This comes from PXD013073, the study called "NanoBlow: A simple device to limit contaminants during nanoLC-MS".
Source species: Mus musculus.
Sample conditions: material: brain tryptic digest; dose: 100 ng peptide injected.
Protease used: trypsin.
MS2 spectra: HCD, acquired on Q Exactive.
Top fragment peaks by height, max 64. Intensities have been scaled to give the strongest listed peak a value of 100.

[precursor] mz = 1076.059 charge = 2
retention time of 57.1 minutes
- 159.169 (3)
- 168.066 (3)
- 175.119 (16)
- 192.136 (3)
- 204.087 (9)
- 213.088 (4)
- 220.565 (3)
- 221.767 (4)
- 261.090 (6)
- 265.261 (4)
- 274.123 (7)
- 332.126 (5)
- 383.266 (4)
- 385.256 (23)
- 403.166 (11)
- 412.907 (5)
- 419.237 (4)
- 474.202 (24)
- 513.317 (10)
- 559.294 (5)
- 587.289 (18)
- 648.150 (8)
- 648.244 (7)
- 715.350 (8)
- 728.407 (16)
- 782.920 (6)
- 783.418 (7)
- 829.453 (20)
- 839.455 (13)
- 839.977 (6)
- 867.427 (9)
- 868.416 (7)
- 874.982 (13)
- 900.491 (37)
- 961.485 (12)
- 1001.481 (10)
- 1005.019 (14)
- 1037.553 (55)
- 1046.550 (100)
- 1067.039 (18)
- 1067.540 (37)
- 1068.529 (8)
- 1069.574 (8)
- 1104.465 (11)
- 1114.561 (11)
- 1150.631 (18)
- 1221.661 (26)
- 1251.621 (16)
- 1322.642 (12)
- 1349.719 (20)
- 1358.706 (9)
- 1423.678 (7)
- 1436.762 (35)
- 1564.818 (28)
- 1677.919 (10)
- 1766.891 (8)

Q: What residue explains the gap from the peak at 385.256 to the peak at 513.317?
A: The peaks are 128.061 apart, matching glutamine (Q) with residue mass 128.059.

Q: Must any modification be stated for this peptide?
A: Nope.

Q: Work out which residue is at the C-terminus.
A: Arginine, i.e. R.

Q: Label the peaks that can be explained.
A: 175.12 -> y1, 385.26 -> y3, 513.32 -> y4, 728.41 -> y6, 829.45 -> y7, 900.49 -> y8, 1037.55 -> y9, 1150.63 -> y10, 1221.66 -> y11, 1349.72 -> y12, 1436.76 -> y13, 1564.82 -> y14, 782.92 -> y14^2, 1677.92 -> y15, 839.46 -> y15^2, 874.98 -> y16^2, 1005.02 -> y18^2, 274.12 -> b3, 403.17 -> b4, 474.20 -> b5, 587.29 -> b6, 715.35 -> b7, 1001.48 -> b10, 1114.56 -> b11, 1251.62 -> b12, 1322.64 -> b13, 559.29 -> a6, 1067.04 -> precursor-18^2, 1067.54 -> precursor-17^2, 261.09 -> int ME, 332.13 -> int AME, 783.42 -> y14^2+i

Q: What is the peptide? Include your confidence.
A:
1. AAMEALQSQALHATSQQPLR | 99%

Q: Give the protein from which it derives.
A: Septin-8 (Septin8, Q8CHH9), residues 403 to 422.

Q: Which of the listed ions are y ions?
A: y1, y3, y4, y6, y7, y8, y9, y10, y11, y12, y13, y14, y15, y16 and y18.